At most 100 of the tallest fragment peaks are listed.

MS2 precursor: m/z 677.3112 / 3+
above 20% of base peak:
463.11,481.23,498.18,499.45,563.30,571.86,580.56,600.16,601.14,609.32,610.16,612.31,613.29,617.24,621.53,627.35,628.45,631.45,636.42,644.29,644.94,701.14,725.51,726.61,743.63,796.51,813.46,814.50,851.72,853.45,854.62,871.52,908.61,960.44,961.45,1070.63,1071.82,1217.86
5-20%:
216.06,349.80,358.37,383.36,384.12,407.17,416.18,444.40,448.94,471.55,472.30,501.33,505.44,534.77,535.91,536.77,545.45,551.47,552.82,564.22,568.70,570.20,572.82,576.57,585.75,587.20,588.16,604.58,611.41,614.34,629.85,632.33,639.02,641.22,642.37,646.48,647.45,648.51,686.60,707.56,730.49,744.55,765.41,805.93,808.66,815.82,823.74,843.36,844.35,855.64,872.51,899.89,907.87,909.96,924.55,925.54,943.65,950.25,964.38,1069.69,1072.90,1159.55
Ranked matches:
#1 NTIDWLQAQFWENNHN (99%)
Modified residues: none; Monoisotopic mass: 2028.9078 Da; Precursor error: +1.9 ppm; Backbone bonds with an ion: 8 of 15; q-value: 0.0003; Observed mass: 2028.912 Da
Identified fragments: 813.46 is y6, 580.56 is y9^2, 960.44 is y7, 627.35 is y5, 814.50 is y6 13C, 498.18 is y4, 701.14 is y11^2, 851.72 is y13^2, 612.31 is b5-18, 1070.63 is b9, 871.52 is b7, 644.29 is y10^2, 609.32 is y5-18 or b10^2, 961.45 is y7 13C, 853.45 is b7-18, 628.45 is y5 13C, 535.91 is b9^2 or y8-18^2, 872.51 is b7 13C, 1159.55 is y9, 924.55 is b8-18

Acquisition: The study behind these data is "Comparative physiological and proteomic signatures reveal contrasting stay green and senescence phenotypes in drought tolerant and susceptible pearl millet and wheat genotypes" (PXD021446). Species in the dataset: Triticum aestivum and [Pennisetum] glaucum subsp. monodii. Recorded for this sample: extract: total protein, SDS-PAGE pre-fractionated, in-gel tryptic digest. Peptides were produced with trypsin as the protease. The spectra come from LTQ Orbitrap Elite, and fragmentation was by CID. Expect fragment mass errors of up to 0.5 m/z.